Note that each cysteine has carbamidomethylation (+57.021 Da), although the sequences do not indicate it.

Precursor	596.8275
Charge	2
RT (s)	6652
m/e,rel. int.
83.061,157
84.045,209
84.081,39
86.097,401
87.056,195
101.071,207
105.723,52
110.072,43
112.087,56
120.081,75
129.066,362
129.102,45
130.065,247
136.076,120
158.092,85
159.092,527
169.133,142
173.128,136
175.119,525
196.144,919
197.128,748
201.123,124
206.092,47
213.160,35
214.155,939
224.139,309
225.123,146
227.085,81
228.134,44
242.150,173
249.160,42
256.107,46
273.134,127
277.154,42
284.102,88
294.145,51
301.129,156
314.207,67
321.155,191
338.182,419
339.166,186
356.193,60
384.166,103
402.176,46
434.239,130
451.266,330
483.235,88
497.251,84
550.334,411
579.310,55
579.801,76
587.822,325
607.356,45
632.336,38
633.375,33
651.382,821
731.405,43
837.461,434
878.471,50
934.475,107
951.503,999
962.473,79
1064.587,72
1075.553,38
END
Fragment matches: 84.045 Imm-Q-NH3, 86.097 Imm-L/I, 87.056 Imm-N, 101.071 a1, 112.087 Imm-R-NH3, 136.076 Imm-Y, 158.092 y1-NH3, 159.092 Imm-W, 173.128 internal-TV-CO, 175.119 y1, 201.123 internal-TV, 213.160 internal-VL, 214.155 a2, 224.139 b2-H2O, 225.123 b2-NH3, 228.134 internal-IN, 242.150 b2, 249.160 internal-LY-CO, 273.134 internal-NW-CO, 277.154 internal-LY, 301.129 internal-NW, 314.207 internal-TVL, 321.155 y2-NH3, 338.182 y2, 339.166 b3-NH3, 356.193 b3, 384.166 internal-NWT-H2O, 402.176 internal-NWT, 434.239 y3-NH3, 451.266 y3, 550.334 y4, 587.822 precursor-H2O 2+, 633.375 y5-H2O, 651.382 y5, 837.461 y6, 934.475 y7-NH3, 951.503 y7, 1064.587 y8
Possible peptides:
* QINWTVLYR (0.99)
Modifications: none
Chemical formula: C56H85N15O14
Precursor mass error: +0.3 ppm
Matched intensity: 71%
Bonds covered: 8 of 8
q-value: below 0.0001
From protein: Large ribosomal subunit protein eL24 (RPL24, P83731)
Position in protein: 48-56
Species: Homo sapiens
Neutral mass: 1191.640 Da
Order not shown by the fragments: none

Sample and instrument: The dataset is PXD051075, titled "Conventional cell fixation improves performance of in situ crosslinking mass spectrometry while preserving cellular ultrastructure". Species in the dataset: Escherichia coli and Homo sapiens. Sample conditions: strain: A549; material: cells; treatment: 4% formaldehyde fixation + 0.1% Triton X-100 permeabilization; dose: 1 mM labeling reagent; time: 30 min labeling; medium: Ham's F-12K with 10% FBS. enzyme=trypsin. The mass spectrometer used was Orbitrap Eclipse, with HCD as the fragmentation method.